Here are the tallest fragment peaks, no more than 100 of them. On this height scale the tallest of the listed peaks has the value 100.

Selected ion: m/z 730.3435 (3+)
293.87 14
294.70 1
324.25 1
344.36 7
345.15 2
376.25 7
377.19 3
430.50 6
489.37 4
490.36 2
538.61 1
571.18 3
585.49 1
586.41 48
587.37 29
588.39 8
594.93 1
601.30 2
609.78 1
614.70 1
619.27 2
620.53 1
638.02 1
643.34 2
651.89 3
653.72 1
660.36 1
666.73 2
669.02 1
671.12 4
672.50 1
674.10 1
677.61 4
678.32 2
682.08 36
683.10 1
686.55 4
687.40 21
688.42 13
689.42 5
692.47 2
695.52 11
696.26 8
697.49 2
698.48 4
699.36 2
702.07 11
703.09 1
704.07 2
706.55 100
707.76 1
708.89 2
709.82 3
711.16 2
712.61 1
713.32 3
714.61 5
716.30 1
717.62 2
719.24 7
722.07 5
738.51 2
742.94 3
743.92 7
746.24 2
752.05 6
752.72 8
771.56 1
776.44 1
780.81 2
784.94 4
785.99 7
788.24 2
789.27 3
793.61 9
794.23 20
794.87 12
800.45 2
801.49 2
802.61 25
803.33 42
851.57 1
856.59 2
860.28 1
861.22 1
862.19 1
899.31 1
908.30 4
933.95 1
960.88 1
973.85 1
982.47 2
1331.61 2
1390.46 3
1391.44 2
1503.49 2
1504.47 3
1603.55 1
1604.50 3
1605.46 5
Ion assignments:
ion	m/z
y1	376.25
y2	489.37
y3	586.41
y3++	293.87
y4	687.40
y4++	344.36
y5	800.45
y12++	794.87
b12++	695.52
b13++	752.05
b14++	802.61
y12-H2O++	785.99
b6-NH3	713.32
b13-H2O++	742.94
b14-H2O++	793.61
y1 isotope	377.19
Leading candidate: DHANYEEDENGDITPIK[+229.1629], confident
Mods: a TMT 6/10/11-plex tag on K17
Error: -1.7 ppm
Explained intensity: 29%
Protein match: M-phase phosphoprotein 6 (MPHOSPH6, Q99547)
Protein positions: 134-150
Observed mass: 2188.009 Da
Order taken from the database: D1-Y5, E6-D12

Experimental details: Derived from Homo sapiens. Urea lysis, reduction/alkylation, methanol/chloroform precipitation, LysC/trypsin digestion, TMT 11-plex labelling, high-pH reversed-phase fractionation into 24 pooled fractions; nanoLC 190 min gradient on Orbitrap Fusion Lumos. The sample: run type: fraction series; strain: Jurkat; material: cells; health: T-cell acute lymphoblastic leukemia cell line; time: 4 hours; tmt channels: vehicle (DMSO) x3, ALV1 1 µM, ALV2 1 µM; fraction: 1. Protease for the digest: trypsin. Peptides were fragmented with CID and the spectra were recorded on Orbitrap Fusion Lumos. Expect fragment mass errors of up to 0.5 m/z.